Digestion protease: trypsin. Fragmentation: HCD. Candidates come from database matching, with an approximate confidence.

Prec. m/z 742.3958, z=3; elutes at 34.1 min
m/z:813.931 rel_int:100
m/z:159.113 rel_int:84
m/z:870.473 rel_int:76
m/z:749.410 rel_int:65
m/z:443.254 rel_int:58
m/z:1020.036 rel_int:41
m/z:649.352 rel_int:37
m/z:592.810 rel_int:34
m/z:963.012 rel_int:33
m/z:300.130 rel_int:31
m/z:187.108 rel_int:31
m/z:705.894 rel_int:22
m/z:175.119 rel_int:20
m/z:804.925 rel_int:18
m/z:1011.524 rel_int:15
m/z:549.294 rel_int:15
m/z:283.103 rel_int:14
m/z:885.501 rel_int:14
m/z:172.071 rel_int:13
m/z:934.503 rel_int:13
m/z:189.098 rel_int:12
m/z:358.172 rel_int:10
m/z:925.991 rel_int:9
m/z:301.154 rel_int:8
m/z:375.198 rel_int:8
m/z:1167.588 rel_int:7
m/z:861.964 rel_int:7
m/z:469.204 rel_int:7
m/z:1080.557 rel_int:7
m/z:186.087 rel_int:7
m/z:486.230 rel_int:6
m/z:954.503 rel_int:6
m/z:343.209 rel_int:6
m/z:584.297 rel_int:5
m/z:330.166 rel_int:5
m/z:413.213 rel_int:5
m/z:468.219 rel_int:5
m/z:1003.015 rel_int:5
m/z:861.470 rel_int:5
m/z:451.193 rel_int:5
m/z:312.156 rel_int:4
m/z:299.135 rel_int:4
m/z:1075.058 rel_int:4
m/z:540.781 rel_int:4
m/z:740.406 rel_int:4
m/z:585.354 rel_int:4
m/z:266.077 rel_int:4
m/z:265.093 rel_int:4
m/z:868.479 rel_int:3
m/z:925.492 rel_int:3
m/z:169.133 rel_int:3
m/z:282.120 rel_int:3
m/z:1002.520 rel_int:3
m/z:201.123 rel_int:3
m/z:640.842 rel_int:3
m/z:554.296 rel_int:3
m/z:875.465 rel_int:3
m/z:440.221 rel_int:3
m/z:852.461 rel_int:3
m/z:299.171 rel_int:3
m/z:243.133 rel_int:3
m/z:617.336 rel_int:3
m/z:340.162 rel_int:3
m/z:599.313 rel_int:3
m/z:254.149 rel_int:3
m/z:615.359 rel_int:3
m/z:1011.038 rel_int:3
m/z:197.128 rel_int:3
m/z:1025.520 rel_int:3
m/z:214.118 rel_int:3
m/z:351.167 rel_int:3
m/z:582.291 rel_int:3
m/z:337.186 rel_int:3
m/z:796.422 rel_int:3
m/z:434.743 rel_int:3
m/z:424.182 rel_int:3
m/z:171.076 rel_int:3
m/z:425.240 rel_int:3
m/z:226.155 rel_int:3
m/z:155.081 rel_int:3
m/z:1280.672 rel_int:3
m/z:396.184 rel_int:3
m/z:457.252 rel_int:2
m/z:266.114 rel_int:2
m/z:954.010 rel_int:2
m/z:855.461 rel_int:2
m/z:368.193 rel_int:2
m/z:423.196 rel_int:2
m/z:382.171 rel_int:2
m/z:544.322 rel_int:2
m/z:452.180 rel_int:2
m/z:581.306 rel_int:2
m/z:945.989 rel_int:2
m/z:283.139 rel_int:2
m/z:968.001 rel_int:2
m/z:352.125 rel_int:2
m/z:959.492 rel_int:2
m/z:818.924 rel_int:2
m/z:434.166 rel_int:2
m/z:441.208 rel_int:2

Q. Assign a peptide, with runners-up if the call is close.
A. SVNGQIESLISPDGSRKNPAR - very strong

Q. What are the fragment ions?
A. 159.113 [a2] | 172.071 [NG internal] | 175.119 [y1] | 186.087 [GQ internal] | 187.108 [b2] | 201.123 [SL internal] | 214.118 [VN internal] | 243.133 [IE internal] | 283.139 [b3-H2O] | 299.171 [GQI internal] | 300.130 [NGQ internal] | 301.154 [b3] | 312.156 [IES-H2O internal] | 330.166 [IES internal] | 340.162 [b4-H2O] | 343.209 [y3] | 358.172 [b4] | 413.213 [NGQI internal] | 434.743 [y8-NH3(2+)] | 440.221 [y4-NH3] | 443.254 [y8(2+)] | 457.252 [y4] | 468.219 [b5-H2O] | 469.204 [b5-NH3] | 486.230 [b5] | 540.781 [y10-NH3(2+)] | 549.294 [y10(2+)] | 581.306 [b6-H2O] | 582.291 [b6-NH3] | 584.297 [y11-NH3(2+)] | 592.810 [y11(2+)] | 599.313 [b6] | 640.842 [y12-NH3(2+)] | 649.352 [y12(2+)] | 705.894 [y13(2+)] | 740.406 [y14-H2O(2+)] | 749.410 [y14(2+)] | 804.925 [y15-H2O(2+)] | 813.931 [y15(2+)] | 861.470 [y16-H2O(2+)] | 861.964 [y16-NH3(2+)] | 868.479 [y8-NH3] | 870.473 [y16(2+)] | 885.501 [y8] | 925.492 [y17-H2O(2+)] | 925.991 [y17-NH3(2+)] | 934.503 [y17(2+)] | 954.010 [y18-H2O(2+)] | 954.503 [y18-NH3(2+)] | 963.012 [y18(2+)] | 1011.038 [y19-H2O(2+)] | 1011.524 [y19-NH3(2+)] | 1020.036 [y19(2+)] | 1080.557 [y10-NH3] | 1167.588 [y11-NH3] | 1280.672 [y12-NH3]